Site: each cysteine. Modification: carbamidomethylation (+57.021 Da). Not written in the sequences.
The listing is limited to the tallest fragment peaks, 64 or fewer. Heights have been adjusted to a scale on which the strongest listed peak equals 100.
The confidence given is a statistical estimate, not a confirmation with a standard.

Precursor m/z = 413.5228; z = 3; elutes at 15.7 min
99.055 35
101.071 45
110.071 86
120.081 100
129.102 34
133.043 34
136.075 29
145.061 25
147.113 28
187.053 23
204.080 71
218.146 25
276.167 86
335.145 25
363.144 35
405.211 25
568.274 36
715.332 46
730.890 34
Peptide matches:
1) GSQGGHFYETR, probability 0.99
Modifications: none; Elemental formula: C53H75N17O18; Calculated monoisotopic mass: 1237.5476 Da; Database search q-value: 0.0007; Protein: Venom protein (A0A646QF81); Residues: 166-176
Explained peaks:
99.055 35 unassigned
101.071 45 Q immonium
110.071 86 H immonium
120.081 100 F immonium
129.102 34 unassigned
133.043 34 unassigned
136.075 29 Y immonium
145.061 25 b2
147.113 28 unassigned
187.053 23 unassigned
204.080 71 unassigned
218.146 25 unassigned
276.167 86 y2
335.145 25 unassigned
363.144 35 unassigned
405.211 25 y3
568.274 36 y4
715.332 46 unassigned
730.890 34 unassigned

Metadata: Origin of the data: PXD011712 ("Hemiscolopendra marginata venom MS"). The biological material was derived from Hemiscolopendra marginata. Protease: trypsin. Instrument used: Q Exactive.